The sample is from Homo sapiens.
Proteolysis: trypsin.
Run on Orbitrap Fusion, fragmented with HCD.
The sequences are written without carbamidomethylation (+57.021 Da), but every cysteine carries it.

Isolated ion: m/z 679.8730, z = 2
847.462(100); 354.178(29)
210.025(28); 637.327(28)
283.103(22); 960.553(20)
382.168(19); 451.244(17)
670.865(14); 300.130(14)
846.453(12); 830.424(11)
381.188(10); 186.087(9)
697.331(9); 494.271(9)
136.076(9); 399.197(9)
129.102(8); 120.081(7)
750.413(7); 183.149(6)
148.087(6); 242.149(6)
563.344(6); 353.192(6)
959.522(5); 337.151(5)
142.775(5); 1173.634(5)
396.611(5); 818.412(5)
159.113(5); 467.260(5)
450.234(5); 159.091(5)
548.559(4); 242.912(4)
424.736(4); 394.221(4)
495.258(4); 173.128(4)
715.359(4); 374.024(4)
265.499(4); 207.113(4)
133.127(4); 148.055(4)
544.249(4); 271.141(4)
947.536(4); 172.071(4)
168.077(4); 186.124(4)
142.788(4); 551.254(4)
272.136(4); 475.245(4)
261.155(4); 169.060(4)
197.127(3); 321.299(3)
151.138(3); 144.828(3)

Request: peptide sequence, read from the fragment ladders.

Charge 2+ and m/z 679.8730 put the neutral mass of the precursor at 1357.731 Da.

y ladder (C-terminus first), start = water + proton (19.018):
y1 151.138: +132.120 = K(+4.03)
y3 394.221: +243.083 = maybe D + Q, or E + N, or G + W; order not shown
y4 451.244: +57.023 = G
y5 637.327: +186.083 = W
y6 750.413: +113.086 = L/I
y7 847.462: +97.049 = P
y8 960.553: +113.091 = L/I
Remainder from the last y ion to MH+: 398.19 = a gap of unknown composition

With a proton (1.007) as the starting point, the b ladder from the N-terminus reads:
b2 186.087: +185.080 = maybe A + N, or G + Q; order not shown
b3 300.130: +114.043 = N
b4 399.197: +99.067 = V

Sequence with mass gaps: <gap 185.080>NVLPLWG<gap 243.083>K[+4.0251]. Any L could be I.

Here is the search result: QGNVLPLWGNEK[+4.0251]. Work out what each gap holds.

The gap of 185.080 is QG, calculated 185.080.
The gap of 243.083 is NE, calculated 243.086.
Total: 1357.729 Da calculated, 1357.731 Da from the precursor.

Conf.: 0.99
Annotated peaks: 847.46 [y7], 637.33 [y5], 283.10 [b3-17], 960.55 [y8], 382.17 [b4-17], 451.24 [y4], 670.87 [precursor-18^2], 300.13 [b3], 830.42 [y7-17], 381.19 [b4-18], 186.09 [b2], 697.33 [PLWGNE internal], 494.27 [b5-18], 399.20 [b4], 750.41 [y6], 1173.63 [y10], 159.09 [imm W], 394.22 [y3], 495.26 [b5-17], 133.13 [y1-18], 271.14 [GNV internal], 172.07 [GN internal], 168.08 [b2-18], 272.14 [a3], 169.06 [b2-17], 151.14 [y1]